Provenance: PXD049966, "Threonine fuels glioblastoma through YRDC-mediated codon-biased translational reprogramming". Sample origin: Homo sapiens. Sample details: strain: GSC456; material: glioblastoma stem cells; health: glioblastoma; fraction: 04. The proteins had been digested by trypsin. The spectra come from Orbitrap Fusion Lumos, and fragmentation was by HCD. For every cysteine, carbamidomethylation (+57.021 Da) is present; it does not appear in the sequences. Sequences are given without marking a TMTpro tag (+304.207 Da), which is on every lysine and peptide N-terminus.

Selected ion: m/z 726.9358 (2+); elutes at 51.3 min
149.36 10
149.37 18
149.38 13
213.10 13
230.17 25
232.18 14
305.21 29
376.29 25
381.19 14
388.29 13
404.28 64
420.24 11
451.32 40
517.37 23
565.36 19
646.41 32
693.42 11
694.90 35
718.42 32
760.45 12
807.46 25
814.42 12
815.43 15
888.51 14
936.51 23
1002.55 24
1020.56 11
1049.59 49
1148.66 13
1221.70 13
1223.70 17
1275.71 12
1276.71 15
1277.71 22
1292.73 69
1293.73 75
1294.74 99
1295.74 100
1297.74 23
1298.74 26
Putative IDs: {"VLENQNK": "99%"}
Bonds covered: 6 of 6
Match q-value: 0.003
Precursor neutral mass: 1451.857 Da
Residues the ladder does not order: none
Marked peaks: 451.32 (y1); 565.36 (y2); 693.42 (y3); 807.46 (y4); 936.51 (y5); 1049.59 (y6); 404.28 (b1); 517.37 (b2); 646.41 (b3); 760.45 (b4); 888.51 (b5); 1002.55 (b6); 376.29 (a1); 718.42 (precursor-NH3^2); 305.21 (whole tag)